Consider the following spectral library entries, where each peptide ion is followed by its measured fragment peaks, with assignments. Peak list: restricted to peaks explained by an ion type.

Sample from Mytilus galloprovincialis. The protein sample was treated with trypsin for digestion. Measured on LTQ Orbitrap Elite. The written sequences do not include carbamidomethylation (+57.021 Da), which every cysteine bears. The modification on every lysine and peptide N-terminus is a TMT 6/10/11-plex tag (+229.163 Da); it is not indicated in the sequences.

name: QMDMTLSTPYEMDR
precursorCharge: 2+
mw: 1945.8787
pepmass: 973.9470
mz: [158.092, 175.119, 230.170, 233.128, 247.074, 261.123, 273.119, 293.113, 330.234, 358.229, 390.166, 421.186, 604.296, 636.233, 735.337, 793.316, 808.389, 810.344, 818.374, 836.385, 949.466, 998.421, 1018.488, 1036.498, 1111.503, 1212.549, 1343.596, 1458.617, 1946.880]
intensity: [125, 957, 1000, 365, 137, 271, 182, 108, 468, 568, 384, 265, 798, 99, 306, 169, 111, 404, 124, 474, 134, 144, 123, 146, 109, 97, 346, 99, 105]
annotation: ["y1-NH3", "y1", "tag ion", "int PY-CO", "int MD", "int PY", "y2-NH3", "int YE", "a1", "b1", "int PYE", "y3", "b3", "int PYEMD", "b4", "y6-NH3", "a5", "y6", "b5-H2O", "b5", "b6", "y8", "b7-H2O", "b7", "y9", "y10", "y11", "y12", "parent"]
Estimated confidence: 99%

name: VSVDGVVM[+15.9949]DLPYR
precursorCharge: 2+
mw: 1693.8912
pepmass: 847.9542
mz: [175.118, 230.170, 301.243, 321.155, 329.238, 416.268, 418.208, 435.234, 548.318, 630.363, 646.323, 687.388, 758.460, 786.456, 885.517]
intensity: [335, 1000, 295, 123, 177, 200, 298, 226, 688, 267, 132, 355, 103, 373, 110]
annotation: ["y1", "tag ion", "a1", "y2-NH3", "b1", "b2", "y3-NH3", "y3", "y4", "b4", "y5-NH3", "b5", "a6", "b6", "b7"]
Estimated confidence: 99%

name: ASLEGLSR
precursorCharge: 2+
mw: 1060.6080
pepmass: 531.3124
mz: [158.092, 175.119, 230.170, 245.124, 262.151, 273.213, 301.208, 388.239, 432.257, 473.328, 501.323, 602.370, 630.366, 687.387, 761.416, 772.477, 800.473, 1061.614]
intensity: [208, 588, 1000, 342, 115, 208, 205, 304, 372, 131, 405, 114, 431, 799, 200, 188, 126, 598]
annotation: ["y1-NH3", "y1", "tag ion", "y2-NH3", "y2", "a1", "b1", "b2", "y4", "a3", "b3", "a4", "b4", "b5", "y7", "a6", "b6", "parent"]
Estimated confidence: 99%

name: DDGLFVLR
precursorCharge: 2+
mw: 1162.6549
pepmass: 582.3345
mz: [112.087, 120.081, 158.093, 175.119, 230.171, 271.177, 286.140, 288.204, 318.181, 345.198, 387.272, 460.225, 517.246, 534.342, 602.336, 630.330, 704.446, 749.403, 777.399, 819.472, 876.467, 1163.666]
intensity: [51, 587, 157, 707, 170, 188, 107, 78, 72, 81, 60, 195, 353, 86, 353, 1000, 572, 308, 774, 316, 114, 244]
annotation: ["Imm-R-NH3", "Imm-F", "y1-NH3", "y1", "tag ion", "y2-NH3", "int DGL", "y2", "int GLF", "b1", "y3", "b2", "b3", "y4", "a4", "b4", "y6", "a5", "b5", "y7", "b6", "parent"]
Estimated confidence: 99%

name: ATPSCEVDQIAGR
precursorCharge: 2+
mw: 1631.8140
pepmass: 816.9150
mz: [158.093, 175.119, 215.114, 230.170, 232.140, 244.093, 273.212, 286.151, 301.207, 303.178, 374.260, 402.255, 416.260, 474.164, 527.292, 544.320, 573.231, 688.260, 758.413, 847.413, 875.414, 1089.502, 1134.515, 1231.576]
intensity: [202, 429, 106, 1000, 105, 114, 461, 100, 742, 168, 200, 519, 98, 141, 113, 890, 127, 163, 230, 120, 390, 303, 188, 667]
annotation: ["y1-NH3", "y1", "y2-NH3", "tag ion", "y2", "int DQ", "a1", "y3-NH3", "b1", "y3", "a2", "b2", "y4", "int PSCE", "y5-NH3", "y5", "int PSCEV", "int PSCEVD", "y7", "a6", "b6", "b8", "y10", "y11"]
Estimated confidence: 99%